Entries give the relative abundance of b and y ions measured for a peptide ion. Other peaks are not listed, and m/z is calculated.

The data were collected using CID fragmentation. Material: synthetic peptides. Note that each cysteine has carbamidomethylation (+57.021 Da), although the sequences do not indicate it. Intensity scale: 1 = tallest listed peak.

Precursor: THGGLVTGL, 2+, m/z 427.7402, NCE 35
```text
565.309 1.00 b(6)
290.171 0.74 y(3)
666.357 0.68 b(7)
723.378 0.42 b(8)
189.123 0.38 y(2)
362.193 0.20 b(8)²⁺
353.157 0.14 b(4)
466.241 0.11 b(5)
389.239 0.10 y(4)
132.102 0.09 y(1)
296.135 0.05 b(3)
233.624 0.03 b(5)²⁺
239.114 0.02 b(2)
559.345 0.02 y(6)
616.366 0.01 y(7)
```

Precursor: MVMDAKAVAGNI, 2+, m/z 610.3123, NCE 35
```text
846.421 1.00 b(8)
544.309 0.87 y(6)
989.508 0.79 y(10)
917.458 0.52 b(9)
374.203 0.39 y(4)
858.468 0.34 y(9)
548.221 0.23 b(5)
231.116 0.21 b(2)
743.441 0.18 y(8)
672.404 0.16 y(7)
477.184 0.15 b(4)
974.480 0.14 b(10)
303.166 0.13 y(3)
495.258 0.13 y(10)²⁺
487.744 0.12 b(10)²⁺
473.272 0.11 y(5)
1088.577 0.11 y(11)
747.353 0.10 b(7)
676.316 0.08 b(6)
246.145 0.07 y(2)
362.157 0.06 b(3)
459.233 0.04 b(9)²⁺
429.738 0.03 y(9)²⁺
423.714 0.01 b(8)²⁺
```

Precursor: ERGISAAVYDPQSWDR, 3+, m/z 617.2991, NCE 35
```text
531.764 1.00 b(10)²⁺
788.369 0.82 y(6)
394.688 0.78 y(6)²⁺
784.431 0.67 b(8)
903.396 0.49 y(7)
533.733 0.40 y(8)²⁺
474.251 0.36 b(9)²⁺
1066.459 0.33 y(8)
452.201 0.32 y(7)²⁺
1062.521 0.32 b(10)
685.363 0.31 b(7)
392.719 0.24 b(8)²⁺
563.257 0.20 y(4)
583.267 0.17 y(9)²⁺
947.495 0.16 b(9)
644.320 0.15 b(12)²⁺
687.836 0.13 b(13)²⁺
476.225 0.10 y(3)
838.389 0.10 b(15)²⁺
780.876 0.09 b(14)²⁺
580.291 0.08 b(11)²⁺
290.146 0.07 y(2)
343.172 0.06 b(3)
691.316 0.05 y(5)
456.257 0.03 b(4)
543.289 0.03 b(5)
697.820 0.03 y(12)²⁺
754.362 0.03 y(13)²⁺
860.924 0.03 y(15)²⁺
346.162 0.02 y(5)²⁺
1165.527 0.02 y(9)
175.119 0.01 y(1)
```

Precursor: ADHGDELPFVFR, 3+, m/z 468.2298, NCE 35
```text
333.192 1.00 y(5)²⁺
738.305 0.43 b(7)
665.377 0.31 y(5)
369.656 0.21 b(7)²⁺
666.323 0.15 y(11)²⁺
418.183 0.12 b(8)²⁺
568.324 0.10 y(4)
421.256 0.09 y(3)
491.717 0.06 b(9)²⁺
322.187 0.04 y(2)
541.251 0.04 b(10)²⁺
625.221 0.04 b(6)
389.734 0.02 y(6)²⁺
454.255 0.01 y(7)²⁺
```

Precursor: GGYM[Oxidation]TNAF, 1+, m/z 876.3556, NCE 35
```text
711.277 1.00 b(7)
640.240 0.20 b(6)
762.313 0.09 y(6)
425.149 0.08 b(4)
526.197 0.08 b(5)
599.249 0.06 y(5)
452.214 0.03 y(4)
```

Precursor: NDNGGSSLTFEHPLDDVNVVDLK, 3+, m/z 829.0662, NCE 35
```text
1071.539 1.00 y(20)²⁺
1128.561 0.78 y(21)²⁺
870.944 0.63 y(15)²⁺
971.002 0.57 y(17)²⁺
1043.029 0.39 y(19)²⁺
820.420 0.35 y(14)²⁺
1014.518 0.32 y(18)²⁺
927.486 0.26 y(16)²⁺
682.364 0.16 y(12)²⁺
746.886 0.16 y(13)²⁺
1129.610 0.15 y(10)
786.472 0.11 y(7)
1113.501 0.10 b(21)²⁺
1226.663 0.10 y(11)
792.850 0.08 b(15)²⁺
613.835 0.07 y(11)²⁺
401.142 0.05 b(4)
687.404 0.05 y(6)
1006.453 0.05 b(19)²⁺
1016.526 0.05 y(9)
735.336 0.04 b(14)²⁺
901.499 0.04 y(8)
1055.987 0.04 b(20)²⁺
1186.074 0.04 y(22)²⁺
260.197 0.03 y(2)
344.120 0.03 b(3)
545.195 0.03 b(6)
630.268 0.03 b(12)²⁺
632.227 0.03 b(7)
745.311 0.03 b(8)
846.359 0.03 b(9)
850.363 0.03 b(16)²⁺
956.919 0.03 b(18)²⁺
993.427 0.03 b(10)
1170.043 0.03 b(22)²⁺
375.224 0.02 y(3)
458.163 0.02 b(5)
474.292 0.02 y(4)
899.898 0.02 b(17)²⁺
1122.470 0.02 b(11)
1259.529 0.02 b(12)
451.253 0.01 y(8)²⁺
508.767 0.01 y(9)²⁺
565.309 0.01 y(10)²⁺
573.361 0.01 y(5)
678.794 0.01 b(13)²⁺
1363.722 0.01 y(12)
```

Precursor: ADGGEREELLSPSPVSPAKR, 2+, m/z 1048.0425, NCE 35
```text
955.010 1.00 y(18)²⁺
833.468 0.07 y(15)²⁺
938.542 0.05 y(9)
1920.966 0.05 b(19)
1025.574 0.04 y(10)
1251.742 0.04 y(12)
844.343 0.03 b(8)
754.457 0.02 y(7)
1138.658 0.02 y(11)
755.417 0.01 y(14)²⁺
957.427 0.01 b(9)
1070.511 0.01 b(10)
1380.785 0.01 y(13)
1509.827 0.01 y(14)
```